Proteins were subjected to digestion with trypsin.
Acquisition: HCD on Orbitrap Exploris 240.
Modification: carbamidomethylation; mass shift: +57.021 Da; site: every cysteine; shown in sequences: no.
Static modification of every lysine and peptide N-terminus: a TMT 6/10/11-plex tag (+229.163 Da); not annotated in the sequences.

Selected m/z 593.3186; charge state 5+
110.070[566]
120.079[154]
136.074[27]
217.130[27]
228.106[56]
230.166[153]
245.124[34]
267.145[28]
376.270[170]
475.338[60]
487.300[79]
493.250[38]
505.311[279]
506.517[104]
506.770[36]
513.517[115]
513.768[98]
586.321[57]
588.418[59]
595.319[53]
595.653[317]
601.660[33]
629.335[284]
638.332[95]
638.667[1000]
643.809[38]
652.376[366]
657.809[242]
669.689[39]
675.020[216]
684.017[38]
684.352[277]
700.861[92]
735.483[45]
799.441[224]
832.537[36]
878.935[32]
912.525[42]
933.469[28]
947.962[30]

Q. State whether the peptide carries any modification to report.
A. The answer is no.

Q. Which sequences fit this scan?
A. LGCGPRDAEEIKEHLFFEK
Estimated confidence: 99%

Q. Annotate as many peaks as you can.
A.
- b13+++, 638.667
- imm(H), 110.070
- y3+, 652.376
- b12+++, 595.653
- y2+, 505.311
- b14+++, 684.352
- b10++, 657.809
- y4+, 799.441
- y1+, 376.270
- imm(F), 120.079
- intact tag, 230.166
- y2-H2O+, 487.300
- y5+, 912.525
- b7++, 493.250